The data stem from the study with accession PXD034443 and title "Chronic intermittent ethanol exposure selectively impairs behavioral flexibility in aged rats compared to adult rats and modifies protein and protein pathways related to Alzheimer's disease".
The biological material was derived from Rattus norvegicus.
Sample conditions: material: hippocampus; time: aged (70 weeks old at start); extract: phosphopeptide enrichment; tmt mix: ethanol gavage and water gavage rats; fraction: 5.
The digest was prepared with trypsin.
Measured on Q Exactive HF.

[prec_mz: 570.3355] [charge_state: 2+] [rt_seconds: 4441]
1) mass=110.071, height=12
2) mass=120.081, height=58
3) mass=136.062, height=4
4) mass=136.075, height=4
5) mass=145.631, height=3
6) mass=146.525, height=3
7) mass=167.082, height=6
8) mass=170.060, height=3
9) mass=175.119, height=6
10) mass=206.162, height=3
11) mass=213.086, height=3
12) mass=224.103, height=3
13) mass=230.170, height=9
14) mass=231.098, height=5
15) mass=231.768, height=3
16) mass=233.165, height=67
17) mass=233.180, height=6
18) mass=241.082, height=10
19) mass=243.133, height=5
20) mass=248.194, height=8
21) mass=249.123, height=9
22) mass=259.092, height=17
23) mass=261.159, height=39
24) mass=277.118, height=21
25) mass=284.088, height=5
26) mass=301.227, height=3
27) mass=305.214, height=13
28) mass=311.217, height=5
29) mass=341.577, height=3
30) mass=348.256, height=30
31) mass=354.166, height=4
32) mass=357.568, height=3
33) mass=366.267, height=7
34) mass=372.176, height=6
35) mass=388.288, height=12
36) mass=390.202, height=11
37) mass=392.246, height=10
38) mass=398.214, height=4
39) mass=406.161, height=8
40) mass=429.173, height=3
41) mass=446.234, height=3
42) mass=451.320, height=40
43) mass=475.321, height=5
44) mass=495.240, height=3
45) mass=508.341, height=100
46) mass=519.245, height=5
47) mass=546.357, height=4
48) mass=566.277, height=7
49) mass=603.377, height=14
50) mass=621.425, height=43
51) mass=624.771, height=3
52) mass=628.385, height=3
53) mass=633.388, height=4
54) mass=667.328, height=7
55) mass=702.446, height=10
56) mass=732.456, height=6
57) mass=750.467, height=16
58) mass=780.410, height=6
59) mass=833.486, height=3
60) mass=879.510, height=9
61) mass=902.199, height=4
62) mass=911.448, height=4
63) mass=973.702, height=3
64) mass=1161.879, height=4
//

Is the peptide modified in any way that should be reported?
Yes, record acetylation on the N-terminus and a TMTpro tag on K7.

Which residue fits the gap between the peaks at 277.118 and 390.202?
Taking the difference yields 113.084, in agreement with leucine or isoleucine (L/I), residue mass 113.084.

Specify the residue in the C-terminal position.
Lysine, written K.

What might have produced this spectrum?
[Acetyl]-SFLGLEK[TMTpro] - 85% / other - 15%

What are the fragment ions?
[(120.081, "immonium F"), (249.123, "a2"), (277.118, "b2"), (305.214, "intact tag"), (390.202, "b3"), (451.320, "y1"), (732.456, "y4-H2O"), (750.467, "y4")]

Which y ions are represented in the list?
y1 and y4.

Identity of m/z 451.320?
That peak, m/z 451.320, is y1: the last residue (K), charge 1+.

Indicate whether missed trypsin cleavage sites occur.
The peptide contains none.